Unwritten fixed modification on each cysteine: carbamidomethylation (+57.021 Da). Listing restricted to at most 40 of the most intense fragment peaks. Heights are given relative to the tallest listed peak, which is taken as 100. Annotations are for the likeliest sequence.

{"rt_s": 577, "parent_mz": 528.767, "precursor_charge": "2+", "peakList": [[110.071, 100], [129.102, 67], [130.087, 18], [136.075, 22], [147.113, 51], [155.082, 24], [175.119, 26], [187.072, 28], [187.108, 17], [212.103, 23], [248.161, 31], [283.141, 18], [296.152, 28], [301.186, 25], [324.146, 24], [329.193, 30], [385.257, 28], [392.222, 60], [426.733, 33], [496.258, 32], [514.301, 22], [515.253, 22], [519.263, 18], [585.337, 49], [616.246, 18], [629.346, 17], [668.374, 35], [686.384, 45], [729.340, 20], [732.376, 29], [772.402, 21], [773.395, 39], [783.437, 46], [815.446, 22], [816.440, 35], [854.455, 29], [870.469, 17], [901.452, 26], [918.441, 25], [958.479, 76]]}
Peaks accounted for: 175.119 y1, 187.072 b2, 385.257 y3, 392.222 y7²⁺, 426.733 y8-H2O²⁺, 514.301 y4, 585.337 y5, 668.374 y6-H2O, 686.384 y6, 783.437 y7, 870.469 y8
Putative IDs: {"ADSPTAEPIR": "99%"}
Modifications: none; Elemental formula: C44H73N13O17; Calculated monoisotopic mass: 1055.5247 Da; Bonds covered: 7 of 9; Residues whose order the peaks leave open: A1-D2, P8-I9

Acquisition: The sample was prepared from Scophthalmus maximus. Recorded for this sample: material: liver lipid droplets; time: 48 hours post-injection; treatment: PBS injection (control). Proteins were proteolysed with trypsin. Run on Q Exactive HF, fragmented with HCD.